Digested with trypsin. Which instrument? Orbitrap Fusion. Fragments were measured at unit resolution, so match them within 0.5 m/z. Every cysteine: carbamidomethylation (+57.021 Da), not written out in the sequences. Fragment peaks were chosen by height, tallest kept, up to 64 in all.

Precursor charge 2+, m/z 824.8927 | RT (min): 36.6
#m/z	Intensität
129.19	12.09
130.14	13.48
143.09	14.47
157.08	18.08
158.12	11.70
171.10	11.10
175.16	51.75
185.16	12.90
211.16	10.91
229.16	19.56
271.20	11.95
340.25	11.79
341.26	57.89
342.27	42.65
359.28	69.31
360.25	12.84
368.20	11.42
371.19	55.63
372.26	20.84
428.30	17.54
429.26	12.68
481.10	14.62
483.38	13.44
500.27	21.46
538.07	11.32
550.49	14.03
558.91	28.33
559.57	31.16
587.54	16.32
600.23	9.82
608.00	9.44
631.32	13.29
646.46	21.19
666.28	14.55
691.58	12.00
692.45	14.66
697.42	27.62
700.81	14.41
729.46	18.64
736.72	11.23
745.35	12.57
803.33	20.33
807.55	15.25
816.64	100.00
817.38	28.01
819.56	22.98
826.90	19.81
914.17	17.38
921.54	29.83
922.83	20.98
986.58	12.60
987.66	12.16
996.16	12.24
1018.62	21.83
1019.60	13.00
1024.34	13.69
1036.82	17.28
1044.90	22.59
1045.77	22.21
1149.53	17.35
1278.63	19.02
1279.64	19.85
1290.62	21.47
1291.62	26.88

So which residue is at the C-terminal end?
Arginine, R.

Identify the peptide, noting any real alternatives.
RVDEMPMTQSDIAR
Conf.: high, 99%

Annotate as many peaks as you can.
mz,ion
129.19,a1
157.08,y1-H2O
175.16,y1
229.16,y2-NH3
341.26,y3-H2O
359.28,y3
360.25,y3 13C
371.19,b3
500.27,b4
631.32,b5
697.42,y12 2+
921.54,y8
1018.62,y9
1019.60,y9 13C
1149.53,y10
1278.63,y11
1290.62,b11